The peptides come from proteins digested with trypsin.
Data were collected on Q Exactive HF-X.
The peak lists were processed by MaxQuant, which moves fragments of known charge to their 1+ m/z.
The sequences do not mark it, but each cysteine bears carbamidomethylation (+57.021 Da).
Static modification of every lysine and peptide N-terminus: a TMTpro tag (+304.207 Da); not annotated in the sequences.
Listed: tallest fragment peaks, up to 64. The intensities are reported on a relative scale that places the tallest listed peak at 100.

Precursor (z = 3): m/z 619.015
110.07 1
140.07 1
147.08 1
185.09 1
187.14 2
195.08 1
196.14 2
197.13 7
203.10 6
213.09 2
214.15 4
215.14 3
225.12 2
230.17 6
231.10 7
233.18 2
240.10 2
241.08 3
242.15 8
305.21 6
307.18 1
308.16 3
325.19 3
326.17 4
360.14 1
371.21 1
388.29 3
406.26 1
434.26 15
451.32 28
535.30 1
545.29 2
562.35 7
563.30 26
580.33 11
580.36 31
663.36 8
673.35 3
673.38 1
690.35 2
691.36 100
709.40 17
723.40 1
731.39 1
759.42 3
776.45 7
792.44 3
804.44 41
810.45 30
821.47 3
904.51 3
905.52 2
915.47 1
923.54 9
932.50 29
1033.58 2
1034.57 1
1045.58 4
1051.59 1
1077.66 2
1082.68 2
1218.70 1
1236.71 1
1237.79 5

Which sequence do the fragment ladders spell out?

Precursor m/z = 619.015, charge = 3+, neutral mass = 1854.023 Da.

Start at 19.018 (water plus a proton) and follow the y series from the C-terminus:
y1 451.32: +432.30 = K(+304.21)
y2 580.36: +129.04 = E
y3 709.40: +129.04 = E
y4 810.45: +101.05 = T
y5 923.54: +113.09 = L/I
y6 1051.59: +128.05 = Q
The last y ion falls 803.44 short of MH+, which corresponds to an unresolved gap

For the b series, read from the N-terminus and start from a proton (1.007):
b1 434.26: +433.25 = E with the terminal +304.21
b2 563.30: +129.04 = E
b3 691.36: +128.06 = Q
b4 804.44: +113.08 = L/I
b5 932.50: +128.06 = Q
b6 1045.58: +113.08 = L/I

Result: EEQIQITEEK, 1854.023 Da (calculated). Caveat: nothing in these steps tells L from I.

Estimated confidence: almost certain, 99%
Assignments:
  187.14 internal-IT-CO
  197.13 internal-IT-H2O
  203.10 internal-TE-CO
  213.09 internal-TE-H2O
  214.15 internal-QI-CO
  215.14 internal-IT
  231.10 internal-TE
  242.15 internal-QI
  305.21 intact tag
  360.14 internal-TEE
  406.26 a1
  434.26 b1
  451.32 y1
  535.30 a2
  545.29 b2-H2O
  562.35 y2-H2O
  563.30 b2
  580.36 y2
  663.36 a3
  673.35 b3-H2O
  691.36 b3
  709.40 y3
  776.45 a4
  792.44 y4-H2O
  804.44 b4
  810.45 y4
  904.51 a5
  905.52 y5-H2O
  915.47 b5-NH3
  923.54 y5
  932.50 b5
  1033.58 y6-H2O
  1034.57 y6-NH3
  1045.58 b6
  1051.59 y6